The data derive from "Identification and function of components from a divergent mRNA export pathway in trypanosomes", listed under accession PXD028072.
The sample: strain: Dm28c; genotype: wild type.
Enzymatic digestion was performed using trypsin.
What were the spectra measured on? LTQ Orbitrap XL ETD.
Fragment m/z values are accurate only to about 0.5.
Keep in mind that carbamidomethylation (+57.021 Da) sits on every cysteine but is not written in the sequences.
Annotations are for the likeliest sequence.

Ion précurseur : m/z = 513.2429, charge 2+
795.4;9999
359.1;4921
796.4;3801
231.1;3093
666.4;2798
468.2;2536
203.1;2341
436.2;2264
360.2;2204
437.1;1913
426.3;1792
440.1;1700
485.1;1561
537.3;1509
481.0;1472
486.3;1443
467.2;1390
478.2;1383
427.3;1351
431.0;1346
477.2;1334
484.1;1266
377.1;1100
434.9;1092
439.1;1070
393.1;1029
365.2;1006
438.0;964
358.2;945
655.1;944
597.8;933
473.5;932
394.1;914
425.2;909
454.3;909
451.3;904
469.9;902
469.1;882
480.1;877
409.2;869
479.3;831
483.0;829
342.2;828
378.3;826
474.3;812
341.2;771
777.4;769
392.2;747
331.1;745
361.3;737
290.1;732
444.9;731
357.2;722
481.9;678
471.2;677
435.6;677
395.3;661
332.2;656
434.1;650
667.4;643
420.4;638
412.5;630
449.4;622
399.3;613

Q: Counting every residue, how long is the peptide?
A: It contains 9 residues.

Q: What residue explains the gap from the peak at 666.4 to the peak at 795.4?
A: The residue matching the gap of 129.0 is glutamate (E), residue mass 129.0.

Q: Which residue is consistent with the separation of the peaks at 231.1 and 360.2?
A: They sit 129.1 apart, and that matches glutamate (E) (residue mass 129.0).

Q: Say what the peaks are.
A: y(3) +FAK (365.2), y(4) +A (436.2), y(5) +T (537.3), y(6) +E (666.4), y(7) +E (795.4), b(2) +TE (231.1), b(3) +E (360.2), y(7)-H2O (777.4), b(3)-H2O (342.2), b(4)-H2O (471.2), a(2) (203.1), b(3) iso1 (361.3), y(6) iso1 (667.4), y(7) iso1 (796.4)

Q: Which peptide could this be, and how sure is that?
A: TEEETAFAK
Assignment confidence: confident
Alternatives: none close

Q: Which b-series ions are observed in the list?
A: b2 and b3.